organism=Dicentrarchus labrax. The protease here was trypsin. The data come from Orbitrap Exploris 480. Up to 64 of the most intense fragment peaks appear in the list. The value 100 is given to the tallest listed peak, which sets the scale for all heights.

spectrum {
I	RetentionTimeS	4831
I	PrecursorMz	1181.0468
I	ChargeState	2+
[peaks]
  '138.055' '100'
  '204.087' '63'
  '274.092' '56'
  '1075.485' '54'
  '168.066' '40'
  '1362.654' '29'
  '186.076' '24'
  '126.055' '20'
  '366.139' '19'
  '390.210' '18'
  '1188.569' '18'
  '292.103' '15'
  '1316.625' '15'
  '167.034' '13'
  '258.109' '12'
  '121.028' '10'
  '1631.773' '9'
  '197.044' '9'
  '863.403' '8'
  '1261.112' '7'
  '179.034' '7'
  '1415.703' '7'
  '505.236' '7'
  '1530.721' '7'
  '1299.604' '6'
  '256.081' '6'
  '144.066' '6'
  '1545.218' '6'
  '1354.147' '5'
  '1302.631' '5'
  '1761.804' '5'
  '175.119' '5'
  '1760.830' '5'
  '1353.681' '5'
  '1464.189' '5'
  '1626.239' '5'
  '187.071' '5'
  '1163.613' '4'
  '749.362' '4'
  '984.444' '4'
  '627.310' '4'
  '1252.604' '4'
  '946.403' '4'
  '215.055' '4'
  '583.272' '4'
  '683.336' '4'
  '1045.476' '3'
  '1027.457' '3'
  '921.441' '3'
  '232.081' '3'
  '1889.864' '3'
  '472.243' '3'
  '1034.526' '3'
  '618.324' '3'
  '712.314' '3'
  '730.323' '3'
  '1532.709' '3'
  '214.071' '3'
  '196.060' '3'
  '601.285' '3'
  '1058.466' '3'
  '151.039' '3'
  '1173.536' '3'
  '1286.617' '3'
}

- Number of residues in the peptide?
  22 residues long.

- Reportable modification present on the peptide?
  Negative.

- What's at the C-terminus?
  Arginine (R).

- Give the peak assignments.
  175.119: y1
390.210: y4
505.236: y5
618.324: y6
749.362: y7
863.403: y8
1075.485: y10
1188.569: y11
1316.625: y12
1415.703: y13
1530.721: y14
1631.773: y15
1760.830: y16
1889.864: y17
187.071: b2
258.109: b3
472.243: b5
601.285: b6
730.323: b7
946.403: b9
1045.476: b10
1173.536: b11
1286.617: b12
1058.466: y10-NH3
1299.604: y12-NH3
583.272: b6-H2O
712.314: b7-H2O
1027.457: b10-H2O

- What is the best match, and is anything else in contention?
    GEALTEETDVQLPDNMIDGSAR - secure, 99%